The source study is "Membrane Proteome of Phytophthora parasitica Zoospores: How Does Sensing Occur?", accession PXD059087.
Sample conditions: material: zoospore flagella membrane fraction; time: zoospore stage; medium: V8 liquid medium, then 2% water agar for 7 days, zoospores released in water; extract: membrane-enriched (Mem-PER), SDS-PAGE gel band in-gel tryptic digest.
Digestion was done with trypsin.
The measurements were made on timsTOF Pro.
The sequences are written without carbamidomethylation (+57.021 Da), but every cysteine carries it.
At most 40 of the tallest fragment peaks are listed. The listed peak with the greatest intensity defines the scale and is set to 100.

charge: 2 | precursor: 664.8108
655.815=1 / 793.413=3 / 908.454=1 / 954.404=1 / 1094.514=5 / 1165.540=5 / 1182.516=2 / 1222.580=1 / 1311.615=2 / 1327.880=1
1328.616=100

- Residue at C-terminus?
  That is lysine (K).

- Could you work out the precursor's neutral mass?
  1327.607 Da. Working: subtract the proton mass 1.00728 from the m/z, then multiply by 2.

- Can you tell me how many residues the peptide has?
  Residues: 11.

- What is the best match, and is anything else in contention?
  YAGEDFRDVEK, probability 99%

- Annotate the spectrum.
  y6 at 793.41 | y7 at 908.45 | y9 at 1094.51 | y10 at 1165.54 | b8 at 954.40 | b10 at 1182.52 | parent-H2O^2 at 655.82 | parent at 1328.62

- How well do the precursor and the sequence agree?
  m/z (calc) = 664.8095; error = +2.0 ppm.

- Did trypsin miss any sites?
  Cleavage did not occur after R7; the total is 1.

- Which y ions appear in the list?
  y6, y7, y9 and y10.